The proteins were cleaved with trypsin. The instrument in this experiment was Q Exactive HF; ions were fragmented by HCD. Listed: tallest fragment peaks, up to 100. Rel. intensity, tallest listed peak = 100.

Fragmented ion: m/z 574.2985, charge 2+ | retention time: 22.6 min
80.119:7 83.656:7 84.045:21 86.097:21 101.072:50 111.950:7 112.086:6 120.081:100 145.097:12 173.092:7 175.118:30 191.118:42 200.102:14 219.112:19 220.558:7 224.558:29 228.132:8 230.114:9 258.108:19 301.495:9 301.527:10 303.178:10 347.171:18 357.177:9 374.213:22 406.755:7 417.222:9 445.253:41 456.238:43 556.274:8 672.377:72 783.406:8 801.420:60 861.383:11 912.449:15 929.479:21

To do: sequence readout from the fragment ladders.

For precursor m/z 574.2985 and charge 2+: neutral mass 1146.582 Da.

Beginning at water plus a proton (19.018), read the y ions from the C-terminus:
y1 175.118: +156.100 = R
y2 303.178: +128.060 = Q
y3 374.213: +71.035 = A
y4 445.253: +71.040 = A
y6 672.377: +227.124 = a gap (could be A + R, or L/I + N, or Q + V, in either order)
y7 801.420: +129.043 = E
y8 929.479: +128.059 = Q
From the final y ion to the full peptide (MH+): 218.11 = a gap (could be A + F, in either order)

The b-ion series, read from the N-terminus, with a start of 1.007 (one proton):
b2 219.112: +218.105 = a gap (could be A + F, in either order)
b3 347.171: +128.059 = Q

Result: {218.105}QE{227.124}AAQR, incomplete where a mass is shown.

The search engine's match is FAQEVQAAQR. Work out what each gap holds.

FA accounts for the 218.105 gap (calc. 218.106).
VQ accounts for the 227.124 gap (calc. 227.127).
Its calculated mass is 1146.578 Da, and the precursor gives 1146.582.

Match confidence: 99%
Marked peaks: [(84.045, "Imm-E-H2O"), (101.072, "Imm-Q"), (112.086, "Imm-R-NH3"), (120.081, "Imm-F"), (175.118, "y1"), (191.118, "a2"), (200.102, "int. AQ"), (219.112, "b2"), (228.132, "int. VQ"), (230.114, "int. QE-CO"), (258.108, "int. QE"), (303.178, "y2"), (347.171, "b3"), (357.177, "int. QEV"), (374.213, "y3"), (445.253, "y4"), (456.238, "y8-H2O^2+"), (672.377, "y6"), (783.406, "y7-H2O"), (801.420, "y7"), (912.449, "y8-NH3"), (929.479, "y8")]